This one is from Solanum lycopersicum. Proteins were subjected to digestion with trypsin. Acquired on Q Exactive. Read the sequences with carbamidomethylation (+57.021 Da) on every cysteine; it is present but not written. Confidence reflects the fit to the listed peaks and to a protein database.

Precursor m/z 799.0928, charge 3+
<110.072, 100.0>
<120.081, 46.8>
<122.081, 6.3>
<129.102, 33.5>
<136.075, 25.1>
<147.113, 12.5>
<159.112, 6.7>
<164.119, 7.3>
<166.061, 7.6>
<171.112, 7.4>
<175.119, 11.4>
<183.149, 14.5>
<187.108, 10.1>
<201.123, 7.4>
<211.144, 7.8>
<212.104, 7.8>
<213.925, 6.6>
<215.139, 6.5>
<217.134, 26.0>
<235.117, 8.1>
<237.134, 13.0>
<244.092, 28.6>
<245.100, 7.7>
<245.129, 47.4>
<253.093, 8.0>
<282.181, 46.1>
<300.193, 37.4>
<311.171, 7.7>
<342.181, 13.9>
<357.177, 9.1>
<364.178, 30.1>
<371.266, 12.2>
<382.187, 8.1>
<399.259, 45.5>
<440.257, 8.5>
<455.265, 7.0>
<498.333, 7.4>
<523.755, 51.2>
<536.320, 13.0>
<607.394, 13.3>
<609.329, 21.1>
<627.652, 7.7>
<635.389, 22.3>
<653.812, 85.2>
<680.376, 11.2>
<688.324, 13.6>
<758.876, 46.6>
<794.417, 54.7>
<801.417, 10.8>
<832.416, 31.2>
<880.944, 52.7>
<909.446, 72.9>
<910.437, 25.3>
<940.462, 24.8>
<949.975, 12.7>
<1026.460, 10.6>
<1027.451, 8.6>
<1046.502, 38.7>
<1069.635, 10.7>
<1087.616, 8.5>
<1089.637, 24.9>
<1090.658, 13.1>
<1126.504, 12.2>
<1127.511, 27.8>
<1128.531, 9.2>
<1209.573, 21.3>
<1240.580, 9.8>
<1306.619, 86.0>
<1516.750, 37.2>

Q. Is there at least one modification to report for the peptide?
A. No, none.

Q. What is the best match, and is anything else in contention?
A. VSLVVHPFPLPYHDNAFISSR 99%

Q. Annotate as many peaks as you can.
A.
mz,ion
110.072,Imm-H
120.081,Imm-F
136.075,Imm-Y
159.112,a2
175.119,y1
183.149,int. PL-CO
187.108,b2
201.123,int. SL
211.144,int. PL
235.117,int. HP
237.134,int. VH
245.129,y2-NH3
253.093,int. HD
282.181,b3-H2O
300.193,b3
342.181,int. PFP
371.266,a4
382.187,int. HPF
399.259,b4
440.257,b8^2
455.265,int. PFPL
498.333,b5
523.755,y9^2
536.320,b10-H2O^2
607.394,a6
609.329,y5
635.389,b6
653.812,y11^2
680.376,y6
758.876,y13^2
794.417,y7
801.417,b14^2
832.416,y14^2
880.944,y15^2
909.446,y8
940.462,y16-H2O^2
1046.502,y9
1089.637,b10
1209.573,y10
1306.619,y11
1516.750,y13

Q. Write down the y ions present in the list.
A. y1, y5, y6, y7, y8, y9, y10, y11, y13, y14 and y15.